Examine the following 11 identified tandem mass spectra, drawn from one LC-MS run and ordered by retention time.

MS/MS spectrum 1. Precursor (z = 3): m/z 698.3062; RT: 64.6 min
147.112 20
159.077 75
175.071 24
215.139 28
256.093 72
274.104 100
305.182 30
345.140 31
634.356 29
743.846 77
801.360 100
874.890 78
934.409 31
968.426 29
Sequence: ASDAFDSAKEHGEDAQESAK (90%)
Assignments: {"y1": 147.112, "b2": 159.077, "b3-H2O": 256.093, "b3": 274.104, "y3": 305.182, "b4": 345.140, "y14++": 743.846, "y15++": 801.360, "y16++": 874.890, "y9": 934.409}

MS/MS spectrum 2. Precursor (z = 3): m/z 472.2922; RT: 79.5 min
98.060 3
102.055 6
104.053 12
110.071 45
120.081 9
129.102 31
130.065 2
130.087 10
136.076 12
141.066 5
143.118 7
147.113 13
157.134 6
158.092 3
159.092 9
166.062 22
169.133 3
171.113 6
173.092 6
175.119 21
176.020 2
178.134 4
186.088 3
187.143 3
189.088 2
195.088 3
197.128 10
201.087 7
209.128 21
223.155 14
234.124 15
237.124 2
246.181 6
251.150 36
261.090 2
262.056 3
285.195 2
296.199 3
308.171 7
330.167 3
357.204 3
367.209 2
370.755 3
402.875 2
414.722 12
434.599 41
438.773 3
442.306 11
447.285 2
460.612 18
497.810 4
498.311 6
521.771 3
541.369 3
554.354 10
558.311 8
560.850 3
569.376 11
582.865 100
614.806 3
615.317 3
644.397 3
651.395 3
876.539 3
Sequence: LHGITPARPIALR (99%)
Assignments: {"H immonium": 110.071, "internal GI-CO": 143.118, "y1-NH3": 158.092, "internal GI": 171.113, "y1": 175.119, "internal HG": 195.088, "a2": 223.155, "b2": 251.150, "y5++": 285.195, "b3": 308.171, "y12+++": 434.599, "y8-NH3++": 438.773, "y8++": 447.285, "y9++": 497.810, "y10++": 554.354, "y5": 569.376, "y11++": 582.865, "y12++": 651.395, "y8-NH3": 876.539}

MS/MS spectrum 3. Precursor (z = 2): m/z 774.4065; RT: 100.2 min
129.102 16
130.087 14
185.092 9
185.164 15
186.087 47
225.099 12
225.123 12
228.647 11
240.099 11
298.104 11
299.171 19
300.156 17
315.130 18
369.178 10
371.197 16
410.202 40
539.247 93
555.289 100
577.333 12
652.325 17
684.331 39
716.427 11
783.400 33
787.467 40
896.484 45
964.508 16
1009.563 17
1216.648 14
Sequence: (-17.03)-QIGQELLVEPSSHK (99%)
Assignments: {"y1-H2O": 129.102, "y1-NH3": 130.087, "internal PS": 185.092, "internal GQ": 186.087, "internal SH": 225.099, "b2": 225.123, "internal IGQ": 299.171, "internal GQE": 315.130, "b4": 410.202, "b5": 539.247, "y5": 555.289, "b6": 652.325, "y6": 684.331, "y7": 783.400, "y8": 896.484, "y9": 1009.563}

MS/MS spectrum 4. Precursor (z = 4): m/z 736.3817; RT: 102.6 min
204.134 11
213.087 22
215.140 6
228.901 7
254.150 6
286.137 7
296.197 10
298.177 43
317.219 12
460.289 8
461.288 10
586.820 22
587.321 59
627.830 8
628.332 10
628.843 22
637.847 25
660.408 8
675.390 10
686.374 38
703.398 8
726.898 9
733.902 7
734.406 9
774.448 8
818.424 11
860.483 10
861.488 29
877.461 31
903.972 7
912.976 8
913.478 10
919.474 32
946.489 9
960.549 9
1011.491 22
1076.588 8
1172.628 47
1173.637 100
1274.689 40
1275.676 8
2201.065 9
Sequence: KAFTLVSPSEGHIVTGEAAQTDDSAILGK (90%)
Assignments: {"y2": 204.134, "y3": 317.219, "b12++": 627.830, "b12++ iso1": 628.332, "b6": 660.408, "y7-NH3": 686.374, "y7": 703.398, "b14++": 733.902, "b14++ iso1": 734.406, "y8": 818.424, "b17++": 877.461, "b18-H2O++": 903.972, "b18++": 912.976, "y18++": 913.478, "y9": 919.474}

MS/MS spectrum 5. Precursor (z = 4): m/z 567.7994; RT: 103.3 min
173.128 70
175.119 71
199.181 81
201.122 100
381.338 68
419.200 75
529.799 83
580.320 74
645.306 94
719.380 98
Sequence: LSIEEFYQVTPNKGPGPVHR (90%)
Assignments: {"a2": 173.128, "y1": 175.119, "b2": 201.122, "y10++": 529.799, "y11++": 580.320, "y7": 719.380}

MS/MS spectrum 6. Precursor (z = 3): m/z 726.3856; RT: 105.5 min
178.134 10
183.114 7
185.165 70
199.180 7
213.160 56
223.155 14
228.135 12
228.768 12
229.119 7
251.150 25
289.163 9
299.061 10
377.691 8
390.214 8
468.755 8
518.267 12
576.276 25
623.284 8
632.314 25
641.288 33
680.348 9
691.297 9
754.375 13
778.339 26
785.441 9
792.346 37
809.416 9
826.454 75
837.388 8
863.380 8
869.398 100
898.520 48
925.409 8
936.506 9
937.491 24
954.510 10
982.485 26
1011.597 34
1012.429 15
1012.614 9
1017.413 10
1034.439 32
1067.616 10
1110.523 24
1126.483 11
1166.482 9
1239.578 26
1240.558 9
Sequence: HLSSSEIDLQLQPFNHAIK (90%)
Assignments: {"a2": 223.155, "b2": 251.150, "b7++": 377.691, "b6-H2O": 623.284, "b6": 641.288, "internal PFNHAI": 680.348, "b7": 754.375, "y7-NH3": 809.416, "y7": 826.454, "b8": 869.398, "y8-NH3": 937.491, "y8": 954.510, "b9": 982.485, "y9": 1067.616, "b10": 1110.523}

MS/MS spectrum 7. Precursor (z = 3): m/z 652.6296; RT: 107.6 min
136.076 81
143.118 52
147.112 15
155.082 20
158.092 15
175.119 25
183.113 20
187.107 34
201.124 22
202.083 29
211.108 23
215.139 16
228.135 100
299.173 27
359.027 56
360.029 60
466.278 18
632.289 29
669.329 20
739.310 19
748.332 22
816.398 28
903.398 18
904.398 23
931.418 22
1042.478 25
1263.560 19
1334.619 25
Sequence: LNAYC(+57.02)AGFQDFHDLER (99%)
Assignments: {"Y immonium": 136.076, "y1-NH3": 158.092, "y1": 175.119, "b2-NH3": 211.108, "b2": 228.135, "b3": 299.173, "y10++": 632.289, "y5": 669.329, "y12-NH3++": 739.310, "y6": 816.398, "y7": 931.418, "y8-NH3": 1042.478, "y10": 1263.560, "y11": 1334.619}

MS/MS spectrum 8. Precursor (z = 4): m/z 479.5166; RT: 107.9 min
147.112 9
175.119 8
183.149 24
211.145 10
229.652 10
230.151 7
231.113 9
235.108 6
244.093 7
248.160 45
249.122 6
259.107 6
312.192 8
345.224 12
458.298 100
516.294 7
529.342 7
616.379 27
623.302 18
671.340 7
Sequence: GKHQFLEFSGNLVPITK (90%)
Assignments: {"y1": 147.112, "internal PI-CO": 183.149, "internal PI": 211.145, "y4++": 229.652, "y2-H2O": 230.151, "internal FS": 235.108, "y2": 248.160, "internal PIT": 312.192, "y4": 458.298, "b11++": 623.302, "b12-NH3++": 671.340}

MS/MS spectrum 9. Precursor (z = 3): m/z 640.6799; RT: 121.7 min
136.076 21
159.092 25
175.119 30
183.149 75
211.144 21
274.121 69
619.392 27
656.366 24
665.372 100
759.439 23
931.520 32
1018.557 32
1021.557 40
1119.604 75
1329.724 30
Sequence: LC(+57.02)FGIPLTSTALEDVKR (90%)
Assignments: {"y1": 175.119, "internal IP-CO": 183.149, "internal IP": 211.144, "b2": 274.121, "y12-H2O++": 656.366, "y12++": 665.372, "y6": 759.439, "y8": 931.520, "y9": 1018.557, "y10": 1119.604, "y12": 1329.724}

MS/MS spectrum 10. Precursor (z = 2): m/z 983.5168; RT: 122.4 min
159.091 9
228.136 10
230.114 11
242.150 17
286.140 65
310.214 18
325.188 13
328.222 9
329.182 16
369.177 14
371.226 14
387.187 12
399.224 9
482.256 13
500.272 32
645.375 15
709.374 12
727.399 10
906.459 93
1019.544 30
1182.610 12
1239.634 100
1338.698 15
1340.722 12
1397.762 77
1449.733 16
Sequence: LGDLTQVGYLPTSLTMEK (90%)
Assignments: {"internal QV": 228.136, "internal TQ": 230.114, "b3": 286.140, "internal TQV": 329.182, "internal GDLT": 387.187, "b4": 399.224, "b5-H2O": 482.256, "b5": 500.272, "b7": 727.399, "y8": 906.459, "y9": 1019.544, "y10": 1182.610, "y11": 1239.634, "y12": 1338.698, "y13-NH3": 1449.733}

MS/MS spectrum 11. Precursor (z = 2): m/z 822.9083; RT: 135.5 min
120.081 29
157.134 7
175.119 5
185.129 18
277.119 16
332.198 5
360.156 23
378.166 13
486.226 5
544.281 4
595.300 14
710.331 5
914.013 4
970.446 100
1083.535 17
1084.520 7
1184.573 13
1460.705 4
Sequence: AIFETLPYDFC(+57.02)LR (99%)
Assignments: {"F immonium": 120.081, "a2": 157.134, "y1": 175.119, "b2": 185.129, "internal FE": 277.119, "b3": 332.198, "internal FET-H2O": 360.156, "internal FET": 378.166, "b5-H2O": 544.281, "y4": 595.300, "y5": 710.331, "y7": 970.446, "y8": 1083.535, "y9": 1184.573}

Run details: Derived from Caenorhabditis elegans. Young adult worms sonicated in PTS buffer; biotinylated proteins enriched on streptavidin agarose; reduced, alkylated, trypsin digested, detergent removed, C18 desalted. Conditions of this sample: material: whole animals, neuronal proteins labelled by TurboID; genotype: pan-neuronal pkc-1(A160E) gain of function; pan-neuronal TurboID; time: young adult; extract: streptavidin-enriched proteins, total peptides. Digestion: trypsin. Fragmentation was carried out by HCD, with Q Exactive HF as the instrument.